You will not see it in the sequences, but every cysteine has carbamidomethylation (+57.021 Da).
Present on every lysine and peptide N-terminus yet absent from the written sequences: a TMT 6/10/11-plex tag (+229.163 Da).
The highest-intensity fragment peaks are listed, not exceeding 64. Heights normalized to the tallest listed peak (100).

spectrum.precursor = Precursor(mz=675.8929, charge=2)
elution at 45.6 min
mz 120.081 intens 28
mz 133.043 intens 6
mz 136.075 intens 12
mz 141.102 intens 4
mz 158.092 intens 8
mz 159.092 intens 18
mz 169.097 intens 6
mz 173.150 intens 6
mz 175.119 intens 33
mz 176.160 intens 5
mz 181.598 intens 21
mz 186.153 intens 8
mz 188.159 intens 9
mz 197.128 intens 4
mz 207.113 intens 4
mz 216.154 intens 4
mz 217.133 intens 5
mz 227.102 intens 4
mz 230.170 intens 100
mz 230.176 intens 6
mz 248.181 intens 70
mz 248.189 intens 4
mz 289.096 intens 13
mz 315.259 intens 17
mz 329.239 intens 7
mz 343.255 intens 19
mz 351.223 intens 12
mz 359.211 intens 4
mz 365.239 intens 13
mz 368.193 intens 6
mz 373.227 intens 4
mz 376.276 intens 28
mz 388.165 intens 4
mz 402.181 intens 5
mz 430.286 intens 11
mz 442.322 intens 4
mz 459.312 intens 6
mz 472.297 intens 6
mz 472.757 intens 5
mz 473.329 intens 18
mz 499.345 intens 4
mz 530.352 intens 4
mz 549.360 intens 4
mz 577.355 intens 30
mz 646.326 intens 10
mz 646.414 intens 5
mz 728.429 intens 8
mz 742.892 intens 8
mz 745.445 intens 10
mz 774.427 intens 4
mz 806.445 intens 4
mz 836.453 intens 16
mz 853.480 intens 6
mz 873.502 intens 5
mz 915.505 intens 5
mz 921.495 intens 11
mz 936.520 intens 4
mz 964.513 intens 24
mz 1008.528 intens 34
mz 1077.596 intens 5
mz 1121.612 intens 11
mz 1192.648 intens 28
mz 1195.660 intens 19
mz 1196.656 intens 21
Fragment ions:
  175.119 y1
  774.427 y6
  921.495 y7
  1008.528 y8
  343.255 b1
  430.286 b2
  577.355 b3
  836.453 b5
  964.513 b6
  1077.596 b7
  158.092 y1-17
  315.259 a1
  549.360 a3
  936.520 a6
  388.165 internal-VCQ
  402.181 internal-CQI
  120.081 imm. F
  133.043 imm. C(cam)
  230.170 tag ion
ID: ISFVCQIVR [99%]
Molecular formula: C58[13C]4H104N15[15N]O15S
Error: +1.5 ppm
Share of listed intensity explained: 44%
Bond coverage: 7 of 8
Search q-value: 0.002

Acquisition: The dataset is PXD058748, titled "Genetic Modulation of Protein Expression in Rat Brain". Organism of origin: Rattus norvegicus. Sample details: material: whole brain. The digest was prepared with trypsin. Data were collected with HCD fragmentation on Orbitrap Fusion.